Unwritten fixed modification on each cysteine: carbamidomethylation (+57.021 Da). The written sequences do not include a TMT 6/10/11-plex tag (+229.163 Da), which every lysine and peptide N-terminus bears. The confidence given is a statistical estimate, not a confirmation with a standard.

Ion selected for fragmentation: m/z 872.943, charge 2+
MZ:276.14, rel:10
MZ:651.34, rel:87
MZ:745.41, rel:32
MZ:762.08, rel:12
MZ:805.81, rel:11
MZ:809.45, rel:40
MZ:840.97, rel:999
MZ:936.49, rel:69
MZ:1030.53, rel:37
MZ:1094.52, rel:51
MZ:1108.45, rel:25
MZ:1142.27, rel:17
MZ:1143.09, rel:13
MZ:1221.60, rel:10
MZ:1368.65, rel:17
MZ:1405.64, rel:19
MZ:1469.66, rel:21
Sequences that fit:
  M(+15.99)FLGDAVDVFETR (0.99)
PTMs: oxidation on M1; Chemical formula: C75[13C]4H122N17[15N]O24S; Theoretical neutral mass: 1743.8705 Da; Intensity explained: 22%; Bond coverage: 6 of 12; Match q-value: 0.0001; Taxon: Homo sapiens; Observed mass: 1743.871 Da
Fragment annotation: 276.14 -> y2 | 651.34 -> y5 | 809.45 -> b5 | 936.49 -> y8 | 1094.52 -> b8 | 1108.45 -> y10 | 1221.60 -> y11 | 1368.65 -> y12 | 1469.66 -> b11

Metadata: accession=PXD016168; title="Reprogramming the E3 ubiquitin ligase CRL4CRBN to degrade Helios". The sample comes from Homo sapiens. The sample: run type: fraction series; strain: Jurkat; material: cells; health: T-cell acute lymphoblastic leukemia cell line; time: 4 hours; tmt channels: vehicle (DMSO) x3, ALV1 1 µM, ALV2 1 µM; fraction: 3. enzyme=trypsin. These are CID spectra acquired on Orbitrap Fusion Lumos. Fragment masses are of low resolution, good to about 0.5 m/z.